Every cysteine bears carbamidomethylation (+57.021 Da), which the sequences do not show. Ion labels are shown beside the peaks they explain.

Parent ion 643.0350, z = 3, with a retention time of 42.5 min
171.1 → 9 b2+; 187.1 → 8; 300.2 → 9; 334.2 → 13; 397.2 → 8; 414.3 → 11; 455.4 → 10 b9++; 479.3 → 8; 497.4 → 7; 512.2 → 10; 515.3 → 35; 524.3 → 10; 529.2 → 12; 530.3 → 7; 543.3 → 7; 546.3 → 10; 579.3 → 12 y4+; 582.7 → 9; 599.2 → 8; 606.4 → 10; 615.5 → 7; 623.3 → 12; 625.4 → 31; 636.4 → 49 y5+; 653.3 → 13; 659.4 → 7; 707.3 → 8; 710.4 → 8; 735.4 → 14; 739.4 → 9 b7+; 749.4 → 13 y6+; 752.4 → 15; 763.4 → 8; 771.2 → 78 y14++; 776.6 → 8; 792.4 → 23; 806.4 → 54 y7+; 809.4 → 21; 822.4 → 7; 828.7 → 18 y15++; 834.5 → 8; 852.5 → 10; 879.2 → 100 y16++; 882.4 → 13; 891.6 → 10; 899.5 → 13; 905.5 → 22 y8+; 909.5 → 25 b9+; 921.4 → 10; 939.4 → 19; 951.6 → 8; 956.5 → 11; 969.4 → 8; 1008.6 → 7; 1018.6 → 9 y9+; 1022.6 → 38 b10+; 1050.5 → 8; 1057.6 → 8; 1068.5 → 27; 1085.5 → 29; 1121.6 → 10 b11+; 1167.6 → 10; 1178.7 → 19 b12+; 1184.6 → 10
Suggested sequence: AVTDPVRVAIVGLGWFAR
Probability: 99%
Elemental formula: C90H143N25O22; Calculated monoisotopic mass: 1926.0840 Da; Mass error: -0.4 ppm; Explained intensity: 45%; Backbone bonds with an ion: 10 of 17; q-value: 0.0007; Measured neutral mass: 1926.083 Da

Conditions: Recorded for this sample: run type: fraction series; organism: Candidatus Nanohaloarchaeum antarcticus with Halorubrum lacusprofundi (enrichment co-culture); material: cells (whole cell protein extract); extract: SDS-PAGE gel slice, in-gel trypsin digest; fraction: gel slice below 52 kDa. Enzyme: trypsin. Instrument = Orbitrap Fusion Lumos. Fragment m/z values are accurate only to about 0.5.